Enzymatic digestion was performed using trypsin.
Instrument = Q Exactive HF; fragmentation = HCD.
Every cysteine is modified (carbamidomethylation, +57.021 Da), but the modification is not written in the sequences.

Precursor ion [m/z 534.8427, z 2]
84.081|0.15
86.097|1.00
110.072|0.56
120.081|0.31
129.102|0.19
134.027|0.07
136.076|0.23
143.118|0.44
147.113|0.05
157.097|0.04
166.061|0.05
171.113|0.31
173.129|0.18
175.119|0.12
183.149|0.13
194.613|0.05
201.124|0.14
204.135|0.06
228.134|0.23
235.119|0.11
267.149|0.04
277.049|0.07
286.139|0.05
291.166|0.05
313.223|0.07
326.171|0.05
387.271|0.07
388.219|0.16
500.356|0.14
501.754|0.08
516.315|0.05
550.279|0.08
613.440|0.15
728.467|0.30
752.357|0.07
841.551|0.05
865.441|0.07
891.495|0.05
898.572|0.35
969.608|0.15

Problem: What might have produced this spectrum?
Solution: VAGLDILIVR
Reliability: 0.99

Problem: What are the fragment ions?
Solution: 86.10 [imm L/I], 143.12 [a2], 898.57 [y8], 171.11 [b2], 728.47 [y6], 228.13 [b3], 613.44 [y5], 969.61 [y9], 500.36 [y4], 175.12 [y1], 387.27 [y3], 841.55 [y7], 286.14 [internal GLD]

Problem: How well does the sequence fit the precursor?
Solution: The mass error is +0.5 ppm, as the calculated m/z is 534.8424.

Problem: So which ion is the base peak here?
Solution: The signal at m/z 86.097 is annotated imm L/I: the immonium ion of leucine or isoleucine.

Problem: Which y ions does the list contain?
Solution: y1, y3, y4, y5, y6, y7, y8 and y9.